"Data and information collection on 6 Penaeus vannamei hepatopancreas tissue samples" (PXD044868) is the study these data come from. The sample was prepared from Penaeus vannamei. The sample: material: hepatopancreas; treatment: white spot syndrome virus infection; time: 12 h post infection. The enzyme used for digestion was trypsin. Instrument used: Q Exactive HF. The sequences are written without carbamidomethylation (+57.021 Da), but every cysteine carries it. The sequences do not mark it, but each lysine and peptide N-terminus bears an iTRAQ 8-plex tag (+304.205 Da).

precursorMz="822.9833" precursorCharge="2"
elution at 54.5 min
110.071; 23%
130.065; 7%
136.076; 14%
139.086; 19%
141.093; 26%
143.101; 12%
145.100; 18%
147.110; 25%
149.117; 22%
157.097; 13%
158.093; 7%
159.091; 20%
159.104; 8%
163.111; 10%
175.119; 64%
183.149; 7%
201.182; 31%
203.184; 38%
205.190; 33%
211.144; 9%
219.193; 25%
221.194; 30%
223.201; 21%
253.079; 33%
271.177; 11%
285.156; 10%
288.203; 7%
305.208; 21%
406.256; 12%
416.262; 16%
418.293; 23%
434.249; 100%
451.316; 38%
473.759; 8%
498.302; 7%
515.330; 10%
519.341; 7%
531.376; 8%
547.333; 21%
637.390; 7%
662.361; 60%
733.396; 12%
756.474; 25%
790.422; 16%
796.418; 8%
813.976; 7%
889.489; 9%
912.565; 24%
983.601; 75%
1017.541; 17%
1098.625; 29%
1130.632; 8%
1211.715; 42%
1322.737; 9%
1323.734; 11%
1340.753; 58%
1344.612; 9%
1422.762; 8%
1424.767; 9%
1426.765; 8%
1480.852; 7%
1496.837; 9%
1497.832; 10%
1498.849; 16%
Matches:
  ELDAGVGAIVGALR (0.99)
Modified residues: only the fixed ones; Formula: C65[13C]7H125N20[15N]O22; Mass error: +0.4 ppm; Share of listed intensity explained: 47%; Cleavages seen: 11 of 13; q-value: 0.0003; Observed mass: 1643.952 Da
Marked peaks:
175.119  y1
288.203  y2
416.262  y4
515.330  y5
756.474  y8
912.565  y10
983.601  y11
1098.625  y12
1211.715  y13
434.249  b1
547.333  b2
662.361  b3
733.396  b4
790.422  b5
889.489  b6
1017.541  b8
1130.632  b9
158.093  y1-NH3
271.177  y2-NH3
498.302  y5-NH3
406.256  a1
519.341  a2
813.976  p-H2O++
157.097  int GV
285.156  int AGVG